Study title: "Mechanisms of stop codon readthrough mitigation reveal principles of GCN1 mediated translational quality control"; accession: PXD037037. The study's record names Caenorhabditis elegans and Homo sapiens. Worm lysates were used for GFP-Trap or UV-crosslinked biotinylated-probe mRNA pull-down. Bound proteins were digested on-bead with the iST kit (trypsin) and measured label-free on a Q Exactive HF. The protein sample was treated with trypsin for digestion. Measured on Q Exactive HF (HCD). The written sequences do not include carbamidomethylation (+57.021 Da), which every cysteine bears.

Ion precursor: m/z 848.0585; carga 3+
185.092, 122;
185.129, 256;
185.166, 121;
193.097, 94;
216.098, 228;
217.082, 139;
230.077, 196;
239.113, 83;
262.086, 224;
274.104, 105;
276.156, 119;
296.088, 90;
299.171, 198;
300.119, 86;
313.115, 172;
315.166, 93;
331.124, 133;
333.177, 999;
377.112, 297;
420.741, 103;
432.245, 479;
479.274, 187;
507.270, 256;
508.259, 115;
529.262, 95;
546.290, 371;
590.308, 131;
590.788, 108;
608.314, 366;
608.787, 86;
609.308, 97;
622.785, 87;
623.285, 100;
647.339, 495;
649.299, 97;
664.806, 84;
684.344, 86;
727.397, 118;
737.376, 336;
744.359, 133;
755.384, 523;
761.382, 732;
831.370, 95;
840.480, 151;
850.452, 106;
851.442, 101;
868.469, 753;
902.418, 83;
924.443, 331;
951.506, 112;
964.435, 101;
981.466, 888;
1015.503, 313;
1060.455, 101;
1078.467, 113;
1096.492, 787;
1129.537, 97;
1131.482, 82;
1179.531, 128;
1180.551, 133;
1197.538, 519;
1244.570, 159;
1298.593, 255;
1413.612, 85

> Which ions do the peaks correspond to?
| m/z | ion |
|---|---|
| 276.16 | y2 +EK |
| 333.18 | y3 +G |
| 432.25 | y4 +V |
| 546.29 | y5 +N |
| 647.34 | y6 +T |
| 761.38 | y7 +N |
| 924.44 | y8 +Y |
| 981.47 | y9 +G |
| 1096.49 | y10 +D |
| 1197.54 | y11 +T |
| 1298.59 | y12 +T |
| 1413.61 | y13 +D |
| 1179.53 | y21++ |
| 185.13 | b2 +LA |
| 299.17 | b3 +N |
| 507.27 | b5 +AH |
| 608.31 | b6 +T |
| 755.38 | b7 +F |
| 868.47 | b8 +I |
| 1015.50 | b9 +M(ox) |
| 508.26 | b9++ |
| 1129.54 | b10 +N |
| 1244.57 | b11 +D |
| 622.79 | b11++ |
| 315.17 | y3-H2O |
| 529.26 | y5-NH3 |
| 744.36 | y7-NH3 |
| 964.44 | y9-NH3 |
| 590.31 | b6-H2O |
| 737.38 | b7-H2O |
| 850.45 | b8-H2O |
| 851.44 | b8-NH3 |
| 951.51 | b9-CH4SO |
| 664.81 | b12-NH3++ |
| 479.27 | a5 |
| 216.10 | NT internal |
| 217.08 | DT internal |
| 230.08 | ND internal |
| 239.11 | HT internal |
| 262.09 | M(ox)N internal |
| 274.10 | TDG internal |
| 313.12 | NDT-H2O internal |
| 331.12 | NDT internal |
| 377.11 | M(ox)ND internal |
| 623.29 | b11++ M+1 |

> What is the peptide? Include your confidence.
{"LANAHTFIM(ox)NDTTDGYNTNVGEK": "confident, 99%"}

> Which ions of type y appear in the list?
y2, y3, y4, y5, y6, y7, y8, y9, y10, y11, y12, y13 and y21.

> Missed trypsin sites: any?
Missed cleavages: none.